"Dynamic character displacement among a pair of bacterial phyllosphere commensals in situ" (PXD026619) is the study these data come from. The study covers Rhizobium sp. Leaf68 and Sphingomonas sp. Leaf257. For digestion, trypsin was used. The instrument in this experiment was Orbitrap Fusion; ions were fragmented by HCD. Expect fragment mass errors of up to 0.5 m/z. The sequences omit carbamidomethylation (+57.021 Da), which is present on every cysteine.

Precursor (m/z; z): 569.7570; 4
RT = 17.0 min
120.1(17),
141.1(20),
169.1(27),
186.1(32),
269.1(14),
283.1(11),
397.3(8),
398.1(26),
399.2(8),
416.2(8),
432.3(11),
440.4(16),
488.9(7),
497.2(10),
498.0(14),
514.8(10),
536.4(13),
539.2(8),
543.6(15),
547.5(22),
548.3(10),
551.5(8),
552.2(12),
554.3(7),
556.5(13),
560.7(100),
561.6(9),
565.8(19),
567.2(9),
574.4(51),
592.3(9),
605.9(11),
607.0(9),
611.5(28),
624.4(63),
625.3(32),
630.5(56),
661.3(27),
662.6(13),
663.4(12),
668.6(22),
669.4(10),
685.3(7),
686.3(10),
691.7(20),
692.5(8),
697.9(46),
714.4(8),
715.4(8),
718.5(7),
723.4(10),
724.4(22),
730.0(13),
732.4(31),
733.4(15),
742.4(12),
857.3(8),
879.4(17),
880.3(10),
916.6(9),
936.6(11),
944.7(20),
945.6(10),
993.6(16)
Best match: ADSNGGGGRENNPGNFANDREK, 0.99
Chemical formula: C89H138N34O37; Calculated mass: 2274.9962 Da; Mass error: +1.2 ppm; Intensity explained: 33%; Cleavages seen: 11 of 21; Order taken from the database: A1-S3, R9-N12, P13-G14, R20-K22
Annotation:
120.1(17) (imm(F)),
141.1(20) (?),
169.1(27) (b2-H2O),
186.1(32) (?),
269.1(14) (?),
283.1(11) (?),
397.3(8) (?),
398.1(26) (?),
399.2(8) (?),
416.2(8) (?),
432.3(11) (y3),
440.4(16) (y7 2+),
488.9(7) (?),
497.2(10) (?),
498.0(14) (?),
514.8(10) (?),
536.4(13) (?),
539.2(8) (?),
543.6(15) (?),
547.5(22) (y4),
548.3(10) (?),
551.5(8) (?),
552.2(12) (?),
554.3(7) (y14 3+),
556.5(13) (b12-H2O 2+),
560.7(100) (?),
561.6(9) (?),
565.8(19) (?),
567.2(9) (?),
574.4(51) (y10 2+),
592.3(9) (?),
605.9(11) (?),
607.0(9) (?),
611.5(28) (?),
624.4(63) (?),
625.3(32) (?),
630.5(56) (y18 3+),
661.3(27) (y5),
662.6(13) (?),
663.4(12) (?),
668.6(22) (y19 3+),
669.4(10) (?),
685.3(7) (?),
686.3(10) (?),
691.7(20) (?),
692.5(8) (?),
697.9(46) (?),
714.4(8) (y6-H2O),
715.4(8) (?),
718.5(7) (?),
723.4(10) (?),
724.4(22) (?),
730.0(13) (?),
732.4(31) (y6),
733.4(15) (y6 iso1),
742.4(12) (?),
857.3(8) (?),
879.4(17) (y7),
880.3(10) (y7 iso1),
916.6(9) (y17 2+),
936.6(11) (?),
944.7(20) (?),
945.6(10) (?),
993.6(16) (y8)